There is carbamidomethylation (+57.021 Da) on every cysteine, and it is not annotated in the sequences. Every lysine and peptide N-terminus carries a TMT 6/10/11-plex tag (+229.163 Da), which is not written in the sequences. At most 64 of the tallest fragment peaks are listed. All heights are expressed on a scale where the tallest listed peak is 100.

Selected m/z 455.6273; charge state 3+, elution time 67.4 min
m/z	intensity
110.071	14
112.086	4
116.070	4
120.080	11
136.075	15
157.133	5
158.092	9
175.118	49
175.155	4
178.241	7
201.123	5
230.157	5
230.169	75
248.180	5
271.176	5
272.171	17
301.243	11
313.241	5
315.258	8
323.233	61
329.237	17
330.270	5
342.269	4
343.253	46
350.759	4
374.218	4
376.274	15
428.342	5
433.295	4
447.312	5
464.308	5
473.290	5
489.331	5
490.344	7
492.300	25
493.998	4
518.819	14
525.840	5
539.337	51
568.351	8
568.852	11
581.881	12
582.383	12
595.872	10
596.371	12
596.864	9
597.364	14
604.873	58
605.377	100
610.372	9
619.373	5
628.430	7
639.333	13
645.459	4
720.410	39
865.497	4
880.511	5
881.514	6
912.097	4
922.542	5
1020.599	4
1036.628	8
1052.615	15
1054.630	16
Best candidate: VYLDKLR
Match probability: 0.95
Not ruled out: none
Chemical formula: C58[13C]8H111N13[15N]2O15; Error: +0.6 ppm; Bonds covered: 5 of 6; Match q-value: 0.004; Observed mass: 1363.860 Da
Annotated peaks:
  112.086 imm(R-NH3)
  136.075 imm(Y)
  158.092 y1-NH3
  175.118 y1
  230.169 cleaved tag
  271.176 y2-NH3
  301.243 a1
  323.233 y3++
  329.237 b1
  464.308 a2
  473.290 internal-DK
  492.300 b2
  518.819 y6++
  539.337 b5++
  628.430 y3-NH3
  645.459 y3
  720.410 b4
  1036.628 y6

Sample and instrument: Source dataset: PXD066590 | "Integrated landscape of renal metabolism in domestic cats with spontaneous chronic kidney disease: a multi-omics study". Material from Felis catus was analysed. The sample: material: kidney cortex. Digestion of the proteins employed trypsin. Measurements were performed with Orbitrap Fusion Lumos as the instrument.